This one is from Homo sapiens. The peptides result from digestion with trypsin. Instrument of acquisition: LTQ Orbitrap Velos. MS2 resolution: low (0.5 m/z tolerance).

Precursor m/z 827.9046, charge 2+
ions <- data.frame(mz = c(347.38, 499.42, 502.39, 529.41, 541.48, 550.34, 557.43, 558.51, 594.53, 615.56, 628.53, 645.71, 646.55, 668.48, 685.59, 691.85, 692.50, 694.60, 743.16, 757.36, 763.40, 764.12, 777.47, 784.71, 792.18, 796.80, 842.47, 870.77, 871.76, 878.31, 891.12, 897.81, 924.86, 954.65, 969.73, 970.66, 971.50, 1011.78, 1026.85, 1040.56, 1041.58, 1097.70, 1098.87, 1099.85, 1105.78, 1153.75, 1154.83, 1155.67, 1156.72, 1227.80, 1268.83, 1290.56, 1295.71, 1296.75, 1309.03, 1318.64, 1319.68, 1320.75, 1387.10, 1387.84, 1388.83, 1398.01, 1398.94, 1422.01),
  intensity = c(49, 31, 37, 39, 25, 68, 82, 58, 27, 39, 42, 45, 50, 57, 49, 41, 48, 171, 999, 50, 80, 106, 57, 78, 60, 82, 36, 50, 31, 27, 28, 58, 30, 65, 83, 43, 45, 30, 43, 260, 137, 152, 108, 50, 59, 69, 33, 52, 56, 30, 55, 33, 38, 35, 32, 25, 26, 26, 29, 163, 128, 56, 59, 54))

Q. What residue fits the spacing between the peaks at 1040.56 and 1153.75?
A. The separation is 113.19, consistent with leucine or isoleucine (L/I) at residue mass 113.08.

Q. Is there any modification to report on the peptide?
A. Yes (carbamidomethylation on the N-terminus and carbamidomethylation on C8).

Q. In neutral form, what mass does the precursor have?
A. It comes to 1653.795 Da, via (m/z − 1.00728) × 2.

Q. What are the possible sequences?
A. [Carbamidomethyl]-LPPHISQC[Carbamidomethyl]DEVFR (confidence 85%) or none of these (confidence 15%)

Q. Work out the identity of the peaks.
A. 347.38 is b(3)-H2O, 502.39 is b(4), 550.34 is y(4), 615.56 is b(5), 694.60 is y(11)(2+), 743.16 is y(12)(2+), 1040.56 is y(8), 1041.58 is y(8) isotope, 1105.78 is b(9), 1153.75 is y(9), 1154.83 is y(9) isotope, 1387.84 is y(11), 1388.83 is y(11) isotope

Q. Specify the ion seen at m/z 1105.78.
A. m/z 1105.78 represents b(9), namely the first 9 residues (LPPHISQCD), charge 1+.

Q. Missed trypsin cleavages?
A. Missed sites: 0.

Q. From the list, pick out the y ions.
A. y4, y8, y9, y11 and y12.

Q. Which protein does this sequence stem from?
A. SH3 and PX domain-containing protein 2A (SH3PXD2A, Q5TCZ1), residues 107 to 119.